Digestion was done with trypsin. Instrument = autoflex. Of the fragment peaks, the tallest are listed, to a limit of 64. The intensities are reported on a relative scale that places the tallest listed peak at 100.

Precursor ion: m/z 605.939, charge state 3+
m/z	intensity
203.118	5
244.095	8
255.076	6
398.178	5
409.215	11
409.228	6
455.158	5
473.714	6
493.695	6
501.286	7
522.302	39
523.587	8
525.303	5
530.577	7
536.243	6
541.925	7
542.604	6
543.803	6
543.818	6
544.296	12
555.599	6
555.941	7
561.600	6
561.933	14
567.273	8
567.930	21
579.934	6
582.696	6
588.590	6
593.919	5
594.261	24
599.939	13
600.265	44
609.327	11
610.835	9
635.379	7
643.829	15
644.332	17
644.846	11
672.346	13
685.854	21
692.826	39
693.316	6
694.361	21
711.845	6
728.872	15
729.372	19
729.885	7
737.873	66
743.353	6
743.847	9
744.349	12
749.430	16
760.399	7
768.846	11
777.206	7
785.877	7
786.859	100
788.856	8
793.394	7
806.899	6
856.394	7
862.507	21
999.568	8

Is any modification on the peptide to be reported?
Yes, the peptide bears phosphorylation on S5.

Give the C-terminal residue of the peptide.
Arginine, R.

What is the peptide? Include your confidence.
1. DQSTS[Phospho]MSHINLLFSR	probable

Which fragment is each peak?
y3	409.22
y4	522.30
y5	635.38
y6	749.43
y7	862.51
y8	999.57
y9++	543.80
y10++	609.33
y11++	692.83
y12++	743.35
y13++	786.86
b2	244.10
y11-H3PO4++	643.83
y12-H3PO4++	694.36
y13-H3PO4++	737.87
b10-NH3++	582.70
b13-H2O++	768.85
precursor-H2O+++	599.94
precursor-NH3+++	600.27
y11-H3PO4++ isotope	644.33

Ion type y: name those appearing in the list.
y3, y4, y5, y6, y7, y8, y9, y10, y11, y12 and y13.

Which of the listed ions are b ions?
b2.